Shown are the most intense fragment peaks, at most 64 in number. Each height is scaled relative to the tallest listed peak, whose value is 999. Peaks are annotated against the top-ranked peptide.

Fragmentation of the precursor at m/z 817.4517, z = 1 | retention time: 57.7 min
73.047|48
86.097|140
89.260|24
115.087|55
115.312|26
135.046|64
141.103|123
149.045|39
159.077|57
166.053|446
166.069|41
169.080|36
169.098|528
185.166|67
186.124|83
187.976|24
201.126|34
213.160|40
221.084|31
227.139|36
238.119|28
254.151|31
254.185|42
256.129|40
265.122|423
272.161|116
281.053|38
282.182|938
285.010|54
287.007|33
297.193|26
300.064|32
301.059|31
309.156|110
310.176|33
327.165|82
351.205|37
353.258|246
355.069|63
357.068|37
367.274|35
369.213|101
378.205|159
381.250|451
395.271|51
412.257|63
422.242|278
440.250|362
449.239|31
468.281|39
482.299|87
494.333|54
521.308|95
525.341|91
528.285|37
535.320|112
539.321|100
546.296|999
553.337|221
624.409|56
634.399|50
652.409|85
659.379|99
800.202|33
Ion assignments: 86.097 (L/I immonium) | 141.103 (int PA-CO) | 159.077 (b2) | 166.053 (y1) | 169.098 (int PA) | 185.166 (int LV-CO) | 201.126 (y2-CH4SO) | 213.160 (int LV) | 265.122 (y2) | 272.161 (b3) | 282.182 (int ALP) | 351.205 (b4-H2O) | 369.213 (b4) | 378.205 (y3) | 381.250 (int PALV) | 412.257 (a5) | 422.242 (b5-H2O) | 440.250 (b5) | 449.239 (y4) | 482.299 (y5-CH4SO) | 525.341 (a6) | 535.320 (b6-H2O) | 546.296 (y5) | 553.337 (b6) | 624.409 (a7) | 634.399 (b7-H2O) | 652.409 (b7) | 659.379 (y6)
Candidate sequences:
1) SALPALVM[Oxidation]: 0.99
Monoisotopic mass: 816.4415 Da
Neutral mass: 816.444 Da

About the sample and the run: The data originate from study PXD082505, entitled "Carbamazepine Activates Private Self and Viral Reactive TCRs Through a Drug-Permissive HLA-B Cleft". Biological source: Homo sapiens. Recorded for this sample: strain: 721.221 B-lymphoblastoid cell line (monoallelic HLA); material: cells; genotype: HLA-B*15:02; treatment: no drug; extract: HLA class I-bound peptides (W6/32 immunoprecipitation, acid elution). No enzymatic digestion preceded the measurement of these peptides. Mass spectrometer: Orbitrap Fusion. Fragmentation method: HCD.